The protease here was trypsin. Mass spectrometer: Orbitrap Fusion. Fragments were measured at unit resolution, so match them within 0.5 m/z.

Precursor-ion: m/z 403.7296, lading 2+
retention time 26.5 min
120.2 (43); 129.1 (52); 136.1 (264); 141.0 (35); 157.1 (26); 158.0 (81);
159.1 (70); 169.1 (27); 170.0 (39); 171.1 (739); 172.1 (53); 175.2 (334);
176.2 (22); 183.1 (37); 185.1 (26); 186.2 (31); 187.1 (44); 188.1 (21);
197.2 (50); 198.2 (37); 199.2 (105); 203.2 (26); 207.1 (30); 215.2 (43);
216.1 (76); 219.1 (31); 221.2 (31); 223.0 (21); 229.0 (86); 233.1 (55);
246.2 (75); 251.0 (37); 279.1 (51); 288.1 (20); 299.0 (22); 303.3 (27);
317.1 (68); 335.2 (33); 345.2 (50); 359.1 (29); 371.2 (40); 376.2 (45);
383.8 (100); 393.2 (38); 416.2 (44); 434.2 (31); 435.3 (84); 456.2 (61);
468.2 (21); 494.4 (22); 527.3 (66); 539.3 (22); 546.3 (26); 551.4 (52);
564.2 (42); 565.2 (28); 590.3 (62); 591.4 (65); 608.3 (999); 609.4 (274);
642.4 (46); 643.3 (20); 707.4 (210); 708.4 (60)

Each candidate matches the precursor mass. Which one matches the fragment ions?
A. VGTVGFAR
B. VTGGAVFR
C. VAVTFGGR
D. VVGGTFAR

D fits best. b and y ions matched in the spectrum: 5 for A, 4 for B, 5 for C and 8 for D.

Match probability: 99%
Matched peaks:
y1-NH3	158.0
a2	171.1
y1	175.2
b2	199.2
y2	246.2
y3-NH3	376.2
y3	393.2
y4	494.4
y5	551.4
y6-H2O	590.3
y6	608.3
y6 iso1	609.4
y7	707.4
y7 iso1	708.4